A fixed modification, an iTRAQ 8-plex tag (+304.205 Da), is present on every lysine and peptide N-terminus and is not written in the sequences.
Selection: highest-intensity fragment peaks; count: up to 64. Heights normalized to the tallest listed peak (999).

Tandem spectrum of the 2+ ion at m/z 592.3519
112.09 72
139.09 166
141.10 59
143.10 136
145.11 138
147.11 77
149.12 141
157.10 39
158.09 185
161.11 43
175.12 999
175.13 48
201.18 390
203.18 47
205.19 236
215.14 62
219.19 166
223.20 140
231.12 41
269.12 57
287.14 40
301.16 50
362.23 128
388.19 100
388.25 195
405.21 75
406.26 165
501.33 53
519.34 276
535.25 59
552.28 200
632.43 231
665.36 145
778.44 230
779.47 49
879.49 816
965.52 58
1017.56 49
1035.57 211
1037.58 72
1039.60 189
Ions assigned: y1 +R (175.12) | y3 +TE (405.21) | y4 +F (552.28) | y5 +I (665.36) | y6 +L (778.44) | b1 +T (406.26) | b2 +L (519.34) | b3 +I (632.43) | y1-NH3 (158.09) | y2-NH3 (287.14) | y3-NH3 (388.19) | y4-NH3 (535.25) | b2-H2O (501.33) | imm. R-NH3 (112.09)
Putative peptide: TLIFTER
Reliability: very strong, 99%
Alternative assignments: none found
Elemental formula: C47[13C]7H90N13[15N]O15
Calculated mass: 1182.6915 Da
Intensity explained: 43%
Backbone bonds with an ion: 5 of 6
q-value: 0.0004
Residues the ladder does not order: T5-E6

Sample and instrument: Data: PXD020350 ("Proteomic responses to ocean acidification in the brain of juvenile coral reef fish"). Source organism: Acanthochromis polyacanthus. Sample conditions: material: whole brain; time: juvenile, 5 weeks old; extract: protein, tryptic peptides, SCX fractionated; mixed channels: control and elevated CO2 (short-term, long-term, inter-generational) for sensitive and tolerant parental phenotypes. The peptides come from proteins digested with trypsin. The spectra were recorded on Q Exactive HF.